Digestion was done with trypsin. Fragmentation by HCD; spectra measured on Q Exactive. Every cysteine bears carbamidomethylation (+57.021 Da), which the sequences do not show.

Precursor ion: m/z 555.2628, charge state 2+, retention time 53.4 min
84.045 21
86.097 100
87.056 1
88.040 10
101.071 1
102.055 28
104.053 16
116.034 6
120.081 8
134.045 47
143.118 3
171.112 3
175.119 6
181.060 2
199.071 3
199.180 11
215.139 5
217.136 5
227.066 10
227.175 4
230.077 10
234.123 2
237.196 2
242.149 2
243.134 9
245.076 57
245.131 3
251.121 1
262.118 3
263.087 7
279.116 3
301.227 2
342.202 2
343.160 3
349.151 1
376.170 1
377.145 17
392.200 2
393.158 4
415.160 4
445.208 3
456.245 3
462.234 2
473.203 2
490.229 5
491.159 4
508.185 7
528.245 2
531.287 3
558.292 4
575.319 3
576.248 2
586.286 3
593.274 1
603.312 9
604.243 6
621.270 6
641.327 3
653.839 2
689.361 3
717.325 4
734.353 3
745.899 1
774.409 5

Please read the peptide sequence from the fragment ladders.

A precursor at m/z 555.2628 with charge 2+ means a neutral mass of 1108.511 Da.

y-ion ladder, read starting at the C-terminus, from H2O plus a proton (19.018):
y1 134.045: +115.027 = D
y2 263.087: +129.042 = E
y3 376.170: +113.083 = L/I
Gap from the last y ion to MH+: 733.35 = a gap (residues unknown)

The b ions, taken from the N-terminus, build up from a proton (1.007):
b2 227.175: +226.168 = tentatively L/I + L/I
b3 342.202: +115.027 = D
b4 456.245: +114.043 = N
b5 603.312: +147.067 = F
b6 734.353: +131.041 = M
How far from the last b ion to MH+ minus water? 357.15 = a gap (residues unknown)

What the steps support is (226.168 Da)DNFMLED; they leave the rest open. Each L may be isoleucine.

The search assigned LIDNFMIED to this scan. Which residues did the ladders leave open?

LI weighs 226.168, for the gap of 226.168.
Calculated mass 1108.511 Da; observed 1108.511 Da.

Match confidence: 0.99
Matched peaks:
86.097,Imm-L/I
245.076,y2-H2O
134.045,y1
102.055,Imm-E
84.045,Imm-E-H2O
377.145,int. DNF
104.053,Imm-M
199.180,a2
88.040,Imm-D
230.077,int. DN
243.134,int. IE
603.312,b5
120.081,Imm-F
263.087,y2
508.185,int. DNFM
116.034,y1-H2O
490.229,int. IDNF
215.139,int. IE-CO
217.136,int. MI-CO
393.158,int. NFM
227.175,b2
717.325,b6-NH3
279.116,int. FM
343.160,int. IDN
262.118,int. NF
245.131,int. MI
456.245,b4
575.319,a5
734.353,b6
586.286,b5-NH3
234.123,int. NF-CO
342.202,b3
392.200,int. FMI
251.121,int. FM-CO
376.170,y3
87.056,Imm-N